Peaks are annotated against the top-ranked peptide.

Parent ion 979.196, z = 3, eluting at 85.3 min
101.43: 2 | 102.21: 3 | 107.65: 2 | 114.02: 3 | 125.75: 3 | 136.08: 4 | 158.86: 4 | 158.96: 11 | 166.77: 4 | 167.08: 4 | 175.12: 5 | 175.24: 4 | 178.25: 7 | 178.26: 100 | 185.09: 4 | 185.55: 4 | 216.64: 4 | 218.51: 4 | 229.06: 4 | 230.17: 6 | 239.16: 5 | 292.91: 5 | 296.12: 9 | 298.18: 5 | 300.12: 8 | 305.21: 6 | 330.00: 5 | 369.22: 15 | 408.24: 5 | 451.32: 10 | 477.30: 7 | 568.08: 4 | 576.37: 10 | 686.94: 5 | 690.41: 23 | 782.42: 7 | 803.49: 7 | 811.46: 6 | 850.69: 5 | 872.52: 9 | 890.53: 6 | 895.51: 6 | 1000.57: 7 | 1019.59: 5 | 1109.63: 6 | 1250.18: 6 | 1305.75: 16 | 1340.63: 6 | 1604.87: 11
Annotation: y1 +R = 175.12, y3 +PP = 369.22, y7 = 782.42, y8 +L = 895.51, y10 +TI = 1109.63, y12 +PV = 1305.75, y15 +PSD = 1604.87, b2 +[TMTpro]-TA = 477.30, b3 +V = 576.37, b4 +N = 690.41, b5 +I = 803.49, b6 +S = 890.53, b6-H2O = 872.52, b7-H2O = 1000.57, int. PSD = 300.12, cleaved tag = 305.21
Top candidate: [TMTpro]-TAVNISQPSEPSDPVTILAENVPPR (99%)
Modifications: a TMTpro tag on the N-terminus
Calculated mass: 2934.5623 Da
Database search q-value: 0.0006
Protein: Titin (Ttn, A2ASS6)
Location: 21059-21083
Neutral mass: 2934.566 Da
Order not shown by the fragments: T1-A2, Q7-E10, P11-D13, P14-V15, T16-I17, A19-V22

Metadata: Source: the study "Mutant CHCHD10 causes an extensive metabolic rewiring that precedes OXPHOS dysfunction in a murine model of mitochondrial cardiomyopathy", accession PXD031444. Sample organism: Mus musculus. Experimental condition: material: heart. Proteolytic enzyme: trypsin. Fragmentation: HCD; instrument: Orbitrap Fusion Lumos.